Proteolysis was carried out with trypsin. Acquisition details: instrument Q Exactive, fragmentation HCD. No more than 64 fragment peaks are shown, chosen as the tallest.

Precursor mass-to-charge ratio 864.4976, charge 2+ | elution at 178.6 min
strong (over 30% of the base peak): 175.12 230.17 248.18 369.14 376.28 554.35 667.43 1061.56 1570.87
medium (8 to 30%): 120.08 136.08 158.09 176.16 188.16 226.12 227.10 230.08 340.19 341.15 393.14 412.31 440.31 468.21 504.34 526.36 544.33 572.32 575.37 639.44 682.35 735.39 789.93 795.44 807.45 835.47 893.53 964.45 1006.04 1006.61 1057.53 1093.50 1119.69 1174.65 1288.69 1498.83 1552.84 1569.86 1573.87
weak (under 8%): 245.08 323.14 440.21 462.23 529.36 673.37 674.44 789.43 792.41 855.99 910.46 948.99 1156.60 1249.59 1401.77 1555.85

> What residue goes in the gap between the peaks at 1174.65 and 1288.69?
Observed difference: 114.04. Matching residue: asparagine (N). Residue mass: 114.04.

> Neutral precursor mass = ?
Neutral mass: 1726.981 Da; formula: (m/z − 1.00728) × 2.

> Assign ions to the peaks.
- 175.12: y1 +R
- 462.23: y4 +ATD
- 835.47: y7 +LLF
- 1061.56: y9 +PE
- 1174.65: y10 +I
- 1288.69: y11 +N
- 1401.77: y12 +L
- 440.31: b2 +[+229.1629]-PL
- 554.35: b3 +N
- 667.43: b4 +I
- 893.53: b6 +PE
- 1006.61: b7 +L
- 1119.69: b8 +L
- 158.09: y1-NH3
- 412.31: a2
- 526.36: a3
- 639.44: a4
- 855.99: precursor-NH3^2+
- 340.19: int. IPE
- 120.08: immonium F
- 230.17: cleaved tag

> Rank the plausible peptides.
[+229.1629]-PLNIPELLFATDR - 0.99

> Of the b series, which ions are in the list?
b2, b3, b4, b6, b7 and b8.